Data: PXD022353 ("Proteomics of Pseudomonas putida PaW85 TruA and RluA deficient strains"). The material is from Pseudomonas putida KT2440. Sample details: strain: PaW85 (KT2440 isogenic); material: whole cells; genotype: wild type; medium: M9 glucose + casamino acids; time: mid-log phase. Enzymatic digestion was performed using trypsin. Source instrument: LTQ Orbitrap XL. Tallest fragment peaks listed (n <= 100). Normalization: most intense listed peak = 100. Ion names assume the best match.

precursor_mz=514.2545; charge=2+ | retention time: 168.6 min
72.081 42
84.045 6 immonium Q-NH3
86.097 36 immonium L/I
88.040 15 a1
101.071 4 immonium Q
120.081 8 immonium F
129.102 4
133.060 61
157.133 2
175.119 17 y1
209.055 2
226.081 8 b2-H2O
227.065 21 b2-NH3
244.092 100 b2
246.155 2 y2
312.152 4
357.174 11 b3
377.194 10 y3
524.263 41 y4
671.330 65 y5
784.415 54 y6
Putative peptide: DQLFFMAR
Certainty: 99%
Molecular formula: C47H70N12O12S
Theoretical neutral mass: 1026.4957 Da
Mass error: -1.2 ppm
Share of listed intensity explained: 78%
Bond coverage: 6 of 7
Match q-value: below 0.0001
Protein match: DUF934 domain-containing protein (PP_2370, Q88KC0)
Residues: 115-122
Organism: Pseudomonas putida
Order not fixed by the main ion series: D1-Q2